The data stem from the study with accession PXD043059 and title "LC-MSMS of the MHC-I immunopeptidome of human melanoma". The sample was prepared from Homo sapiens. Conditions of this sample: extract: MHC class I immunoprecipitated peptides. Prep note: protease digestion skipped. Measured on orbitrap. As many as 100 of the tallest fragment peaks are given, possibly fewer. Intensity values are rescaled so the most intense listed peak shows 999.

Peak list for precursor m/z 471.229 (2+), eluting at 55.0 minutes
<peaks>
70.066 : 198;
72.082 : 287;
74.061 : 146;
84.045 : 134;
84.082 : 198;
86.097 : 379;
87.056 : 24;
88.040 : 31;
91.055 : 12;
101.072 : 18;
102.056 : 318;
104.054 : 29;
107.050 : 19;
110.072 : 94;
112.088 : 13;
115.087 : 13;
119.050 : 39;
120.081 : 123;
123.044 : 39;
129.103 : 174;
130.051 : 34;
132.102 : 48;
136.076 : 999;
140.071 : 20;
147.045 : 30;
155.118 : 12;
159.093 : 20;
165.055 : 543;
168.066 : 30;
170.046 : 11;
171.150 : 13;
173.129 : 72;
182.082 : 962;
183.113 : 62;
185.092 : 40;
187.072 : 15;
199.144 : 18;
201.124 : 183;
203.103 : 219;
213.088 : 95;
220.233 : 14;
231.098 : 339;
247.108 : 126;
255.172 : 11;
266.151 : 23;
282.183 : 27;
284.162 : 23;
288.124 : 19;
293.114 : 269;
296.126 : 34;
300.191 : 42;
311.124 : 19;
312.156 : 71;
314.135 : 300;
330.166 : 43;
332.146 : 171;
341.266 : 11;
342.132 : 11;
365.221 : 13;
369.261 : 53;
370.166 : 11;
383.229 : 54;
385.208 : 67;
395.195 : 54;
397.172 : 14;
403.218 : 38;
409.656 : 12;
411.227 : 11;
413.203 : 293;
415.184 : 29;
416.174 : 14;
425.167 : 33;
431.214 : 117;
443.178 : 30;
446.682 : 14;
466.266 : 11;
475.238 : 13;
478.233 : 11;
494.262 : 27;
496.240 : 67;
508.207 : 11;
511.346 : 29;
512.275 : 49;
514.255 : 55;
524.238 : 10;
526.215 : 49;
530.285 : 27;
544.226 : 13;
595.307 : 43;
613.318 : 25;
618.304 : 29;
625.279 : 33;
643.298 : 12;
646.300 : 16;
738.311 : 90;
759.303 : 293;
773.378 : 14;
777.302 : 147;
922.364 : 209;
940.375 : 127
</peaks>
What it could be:
  TETVVTEY | 0.99
Formula: C41H64N8O17; Matched intensity: 56%; Cleavages seen: 6 of 7; Taxon: Homo sapiens; Precursor neutral mass: 940.443 Da; Order not shown by the fragments: T1-E2
Peak identities: 182.08 -> y1, 311.12 -> y2, 231.10 -> b2, 332.15 -> b3, 431.21 -> b4, 530.29 -> b5, 293.11 -> y2-H2O, 213.09 -> b2-H2O, 314.14 -> b3-H2O, 413.20 -> b4-H2O, 512.28 -> b5-H2O, 613.32 -> b6-H2O, 74.06 -> a1, 203.10 -> a2, 403.22 -> a4, 171.15 -> VV-CO internal, 173.13 -> TV-CO internal, 183.11 -> TV-H2O internal, 199.14 -> VV internal, 201.12 -> TV internal, 282.18 -> TVV-H2O internal, 300.19 -> TVV internal, 312.16 -> ETV-H2O internal, 330.17 -> ETV internal, 72.08 -> imm(V), 84.05 -> imm(E-H2O), 102.06 -> imm(E), 136.08 -> imm(Y)